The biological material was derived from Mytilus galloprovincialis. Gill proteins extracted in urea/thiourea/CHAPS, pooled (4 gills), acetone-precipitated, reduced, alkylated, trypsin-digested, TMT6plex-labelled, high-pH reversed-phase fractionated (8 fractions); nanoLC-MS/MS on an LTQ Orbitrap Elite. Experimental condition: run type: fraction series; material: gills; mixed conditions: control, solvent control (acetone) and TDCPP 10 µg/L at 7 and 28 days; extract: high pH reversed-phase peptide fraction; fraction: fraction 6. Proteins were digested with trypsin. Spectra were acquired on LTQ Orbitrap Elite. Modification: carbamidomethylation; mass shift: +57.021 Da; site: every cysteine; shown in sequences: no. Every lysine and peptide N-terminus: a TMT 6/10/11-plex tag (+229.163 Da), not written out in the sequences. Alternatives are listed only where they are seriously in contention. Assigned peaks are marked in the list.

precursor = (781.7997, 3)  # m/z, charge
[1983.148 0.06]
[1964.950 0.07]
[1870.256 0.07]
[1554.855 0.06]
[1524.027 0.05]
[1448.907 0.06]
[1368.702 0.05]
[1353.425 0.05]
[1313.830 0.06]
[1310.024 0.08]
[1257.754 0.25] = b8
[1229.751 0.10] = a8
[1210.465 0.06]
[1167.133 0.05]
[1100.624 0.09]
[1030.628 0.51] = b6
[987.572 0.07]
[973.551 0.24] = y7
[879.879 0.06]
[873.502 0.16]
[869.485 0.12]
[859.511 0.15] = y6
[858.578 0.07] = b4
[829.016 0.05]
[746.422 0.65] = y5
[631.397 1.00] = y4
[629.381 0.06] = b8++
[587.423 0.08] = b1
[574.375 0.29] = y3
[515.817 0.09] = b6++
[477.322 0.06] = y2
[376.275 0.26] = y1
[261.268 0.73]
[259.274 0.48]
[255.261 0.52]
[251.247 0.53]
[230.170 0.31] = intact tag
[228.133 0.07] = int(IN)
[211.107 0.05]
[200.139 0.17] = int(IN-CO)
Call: KGTLGDININIDGPTK
ID confidence: 99%
Calculated monoisotopic mass: 2342.3778 Da; Bond coverage: 11 of 15; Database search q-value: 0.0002; Protein: Filamin (MGAL_10B076693, A0A8B6H907); Observed mass: 2342.377 Da; Stretches of unproven order: G2-L4, G5-D6, I7-N8